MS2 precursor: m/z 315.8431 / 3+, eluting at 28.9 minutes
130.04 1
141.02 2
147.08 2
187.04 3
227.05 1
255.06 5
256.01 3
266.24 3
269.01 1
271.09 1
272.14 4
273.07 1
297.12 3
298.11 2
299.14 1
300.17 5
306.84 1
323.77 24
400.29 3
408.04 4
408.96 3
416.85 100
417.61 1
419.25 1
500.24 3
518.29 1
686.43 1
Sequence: LWDRIDK
Confidence: 0.99
Modified residues: none | Theoretical neutral mass: 944.5080 Da | Precursor mass error: -0.5 ppm | Share of listed intensity explained: 76% | Cleavages seen: 4 of 6 | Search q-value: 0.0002 | Order not shown by the fragments: R4-D6
What each peak is: 266.24 [y4^2+], 272.14 [a2], 300.17 [b2], 323.77 [y5^2+], 400.29 [b6^2+], 416.85 [y6^2+]

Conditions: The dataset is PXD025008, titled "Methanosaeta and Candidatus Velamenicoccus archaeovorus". Sample conditions: run type: fraction series; organism: Methanosaeta and Candidatus Velamenicoccus archaeovorus (enrichment culture); material: cells; medium: methanogenic medium with limonene as carbon source; extract: 10 000 S pellet (10kS cells); fraction: gel slice 01. Protease for the digest: trypsin. These are CID spectra acquired on LTQ Orbitrap Velos. Expect fragment mass errors of up to 0.5 m/z.